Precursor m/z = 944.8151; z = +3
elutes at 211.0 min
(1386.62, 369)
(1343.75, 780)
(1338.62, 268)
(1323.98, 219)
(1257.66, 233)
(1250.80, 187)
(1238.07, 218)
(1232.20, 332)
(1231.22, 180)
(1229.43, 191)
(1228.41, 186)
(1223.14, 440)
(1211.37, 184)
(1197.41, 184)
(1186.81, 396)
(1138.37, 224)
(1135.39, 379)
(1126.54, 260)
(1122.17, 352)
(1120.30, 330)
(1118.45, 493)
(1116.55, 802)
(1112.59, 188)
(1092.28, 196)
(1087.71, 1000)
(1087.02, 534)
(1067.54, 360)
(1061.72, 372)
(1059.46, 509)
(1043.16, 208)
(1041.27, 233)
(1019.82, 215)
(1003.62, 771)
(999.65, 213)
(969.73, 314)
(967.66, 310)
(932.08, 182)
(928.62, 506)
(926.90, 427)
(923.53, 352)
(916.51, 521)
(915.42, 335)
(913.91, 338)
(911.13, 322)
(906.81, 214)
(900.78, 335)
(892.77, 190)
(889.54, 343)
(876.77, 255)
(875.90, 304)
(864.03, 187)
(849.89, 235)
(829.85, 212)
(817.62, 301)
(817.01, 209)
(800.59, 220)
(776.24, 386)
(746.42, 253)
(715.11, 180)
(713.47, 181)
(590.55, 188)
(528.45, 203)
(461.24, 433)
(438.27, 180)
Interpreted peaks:
ion	m/z
y5+	461.24
y8+	817.62
y9+	916.51
y10+	1003.62
y11+	1116.55
y24++	1232.20
b7+	776.24
b8+	889.54
b13+	1386.62
b18++	915.42
b22++	1122.17
b23++	1186.81
b27++	1343.75
y15-H2O++	715.11
y18-H2O++	864.03
b17-H2O++	849.89
b20-H2O++	999.65
Potential peptides:
  GQAIQDYIAQQGLSATALSVQVEGDAAK: 90%
Modified residues: none
Molecular formula: C121H198N34O44
Monoisotopic mass: 2831.4301 Da
Precursor mass error: -2.3 ppm
Bond coverage: 11 of 27
Neutral mass: 2831.423 Da

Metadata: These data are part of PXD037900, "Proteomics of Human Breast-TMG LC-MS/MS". Recorded for this sample: organism: Homo sapiens; material: decellularized breast tissue extracellular matrix; method: nanoLC-MS/MS, LTQ-Orbitrap Elite. Digestion protease: trypsin. Ions fragmented via CID. Fragments were measured at unit resolution, so match them within 0.5 m/z.